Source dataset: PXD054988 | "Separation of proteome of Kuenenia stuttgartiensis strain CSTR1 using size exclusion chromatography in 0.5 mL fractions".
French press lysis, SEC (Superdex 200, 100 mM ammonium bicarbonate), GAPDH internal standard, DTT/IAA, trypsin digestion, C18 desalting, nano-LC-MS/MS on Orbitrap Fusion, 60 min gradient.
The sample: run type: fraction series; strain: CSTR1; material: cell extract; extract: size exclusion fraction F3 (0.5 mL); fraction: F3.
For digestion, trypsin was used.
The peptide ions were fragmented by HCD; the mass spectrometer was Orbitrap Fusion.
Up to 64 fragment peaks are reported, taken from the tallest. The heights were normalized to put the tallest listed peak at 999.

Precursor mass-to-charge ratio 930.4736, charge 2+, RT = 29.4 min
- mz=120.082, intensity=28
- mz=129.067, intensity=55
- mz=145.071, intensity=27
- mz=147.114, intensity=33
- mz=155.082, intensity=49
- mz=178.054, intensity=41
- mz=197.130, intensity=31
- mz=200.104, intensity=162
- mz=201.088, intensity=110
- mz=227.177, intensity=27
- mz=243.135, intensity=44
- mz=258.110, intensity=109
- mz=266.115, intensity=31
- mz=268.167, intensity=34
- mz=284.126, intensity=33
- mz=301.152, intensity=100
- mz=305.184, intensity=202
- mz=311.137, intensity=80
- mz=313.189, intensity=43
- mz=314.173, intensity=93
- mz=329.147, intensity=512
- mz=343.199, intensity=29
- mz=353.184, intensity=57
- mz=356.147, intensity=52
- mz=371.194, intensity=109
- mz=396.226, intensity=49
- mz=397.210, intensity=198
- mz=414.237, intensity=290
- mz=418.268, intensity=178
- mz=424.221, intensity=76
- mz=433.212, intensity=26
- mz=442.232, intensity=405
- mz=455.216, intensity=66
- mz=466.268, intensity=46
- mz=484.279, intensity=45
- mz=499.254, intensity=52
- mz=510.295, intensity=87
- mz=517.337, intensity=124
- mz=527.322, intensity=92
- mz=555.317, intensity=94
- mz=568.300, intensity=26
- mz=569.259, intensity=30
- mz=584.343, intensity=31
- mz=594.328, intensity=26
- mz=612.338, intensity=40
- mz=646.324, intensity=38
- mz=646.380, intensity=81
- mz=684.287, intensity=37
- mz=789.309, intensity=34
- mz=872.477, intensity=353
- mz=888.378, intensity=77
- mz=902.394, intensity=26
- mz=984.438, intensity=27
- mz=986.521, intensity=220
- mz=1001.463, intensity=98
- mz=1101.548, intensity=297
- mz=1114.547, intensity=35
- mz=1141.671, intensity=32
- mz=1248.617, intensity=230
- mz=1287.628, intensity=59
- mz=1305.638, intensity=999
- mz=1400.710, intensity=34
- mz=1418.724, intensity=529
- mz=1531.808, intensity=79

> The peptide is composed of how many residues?
It has 18 residues.

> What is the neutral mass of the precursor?
Neutral mass: 1858.933 Da; formula: (m/z − 1.00728) × 2.

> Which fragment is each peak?
y12+ = 1305.638, y13+ = 1418.724, b4+ = 329.147, b5+ = 442.232, y8+ = 872.477, y10+ = 1101.548, a5+ = 414.237, y11+ = 1248.617, y9+ = 986.521, y3+ = 305.184, y4+ = 418.268, b3+ = 200.104, y5+ = 517.337, int. AE = 201.088, int. GAE = 258.110, int. GAEI = 371.194, a4+ = 301.152, b6+ = 555.317, int. AEI = 314.173, a6+ = 527.322, y6+ = 646.380, b4-H2O+ = 311.137, y14+ = 1531.808, b5-H2O+ = 424.221, int. PEEV = 455.216, y12-H2O+ = 1287.628, b2+ = 129.067, int. PEE = 356.147, int. EI = 243.135, b7+ = 612.338, y13-H2O+ = 1400.710, y1+ = 147.114, a7+ = 584.343, immonium F = 120.082, int. IL = 227.177, int. LGFD = 433.212, b7-H2O+ = 594.328, int. PEEVI = 568.300

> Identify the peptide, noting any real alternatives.
AGAEILGFDNPEEVIGTK
Confidence: 99%